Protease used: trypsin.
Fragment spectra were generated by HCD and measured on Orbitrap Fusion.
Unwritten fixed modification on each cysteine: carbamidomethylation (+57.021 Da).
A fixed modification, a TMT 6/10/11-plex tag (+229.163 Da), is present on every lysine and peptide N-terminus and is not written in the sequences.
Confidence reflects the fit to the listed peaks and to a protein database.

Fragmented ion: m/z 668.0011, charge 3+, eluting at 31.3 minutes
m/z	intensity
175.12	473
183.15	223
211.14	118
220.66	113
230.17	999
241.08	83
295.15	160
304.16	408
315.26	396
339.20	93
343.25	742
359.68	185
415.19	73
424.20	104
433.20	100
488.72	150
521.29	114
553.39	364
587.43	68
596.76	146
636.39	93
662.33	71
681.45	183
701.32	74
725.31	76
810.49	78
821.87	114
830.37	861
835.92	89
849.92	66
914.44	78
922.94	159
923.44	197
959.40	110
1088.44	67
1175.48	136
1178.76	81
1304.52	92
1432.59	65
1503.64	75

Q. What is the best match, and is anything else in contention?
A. {"LPLQESEEEEREER": "almost certain"}

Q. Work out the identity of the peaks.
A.
175.12: y1
183.15: int PL-CO
211.14: int PL
230.17: tag ion
295.15: y4++
304.16: y2
315.26: a1
339.20: int PLQ
343.25: b1
359.68: y5++
415.19: y3-H2O
424.20: y6++
433.20: y3
488.72: y7++
553.39: b3
596.76: y9++
662.33: precursor-NH3+++
681.45: b4
701.32: y5-NH3
725.31: y11++
810.49: b5
821.87: y13-NH3++
830.37: y13++
849.92: b12++
914.44: b13++
959.40: y7-NH3
1088.44: y8-NH3
1175.48: y9-NH3
1304.52: y10-NH3
1432.59: y11-NH3

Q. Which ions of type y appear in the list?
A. y1, y2, y3, y4, y5, y6, y7, y9, y11 and y13.

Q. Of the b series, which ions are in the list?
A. b1, b3, b4, b5, b12 and b13.